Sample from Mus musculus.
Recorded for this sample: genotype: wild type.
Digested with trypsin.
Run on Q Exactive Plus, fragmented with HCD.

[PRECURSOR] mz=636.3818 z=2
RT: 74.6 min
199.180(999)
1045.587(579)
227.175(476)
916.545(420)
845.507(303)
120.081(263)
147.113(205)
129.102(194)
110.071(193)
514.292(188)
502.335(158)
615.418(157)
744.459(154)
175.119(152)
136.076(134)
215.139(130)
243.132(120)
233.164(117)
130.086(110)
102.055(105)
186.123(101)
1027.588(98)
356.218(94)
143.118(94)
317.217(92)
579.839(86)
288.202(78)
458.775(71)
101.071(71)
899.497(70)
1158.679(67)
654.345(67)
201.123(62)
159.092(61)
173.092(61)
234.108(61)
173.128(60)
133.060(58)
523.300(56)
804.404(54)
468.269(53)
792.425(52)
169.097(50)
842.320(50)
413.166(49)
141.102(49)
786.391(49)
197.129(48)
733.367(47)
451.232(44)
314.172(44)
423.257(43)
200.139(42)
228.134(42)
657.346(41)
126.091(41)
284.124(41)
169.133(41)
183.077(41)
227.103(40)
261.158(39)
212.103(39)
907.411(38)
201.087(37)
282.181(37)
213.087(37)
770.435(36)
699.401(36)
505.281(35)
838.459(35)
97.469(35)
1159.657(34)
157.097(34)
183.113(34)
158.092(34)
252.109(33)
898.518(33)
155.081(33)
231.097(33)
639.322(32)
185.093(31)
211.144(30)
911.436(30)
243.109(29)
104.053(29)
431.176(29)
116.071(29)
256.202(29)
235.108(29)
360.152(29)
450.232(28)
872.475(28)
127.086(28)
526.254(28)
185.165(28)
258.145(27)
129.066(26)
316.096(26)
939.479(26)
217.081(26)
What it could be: {"LLEATELK(cam)GIK": "leaning"}
Observed mass: 1270.749 Da
Peak assignments: {"y1 +K": 147.113, "y3 +GI": 317.217, "y4 +K(cam)": 502.335, "y5 +L": 615.418, "y6 +E": 744.459, "y7 +T": 845.507, "y7^2": 423.257, "y8 +A": 916.545, "y8^2": 458.775, "y9 +E": 1045.587, "y9^2": 523.300, "y10 +L": 1158.679, "y10^2": 579.839, "b2 +LL": 227.175, "b3 +E": 356.218, "b6 +ATE": 657.346, "b7 +L": 770.435, "y1-H2O": 129.102, "y1-NH3": 130.086, "y9-H2O^2": 514.292, "a2": 199.180, "internal AT-H2O": 155.081, "internal AT": 173.092, "internal EA-H2O": 183.077, "internal EA": 201.087, "internal TE-H2O": 213.087, "internal LE-CO": 215.139, "internal TE": 231.097, "internal LE": 243.132, "internal LEA": 314.172, "internal EATE": 431.176, "Imm-E": 102.055}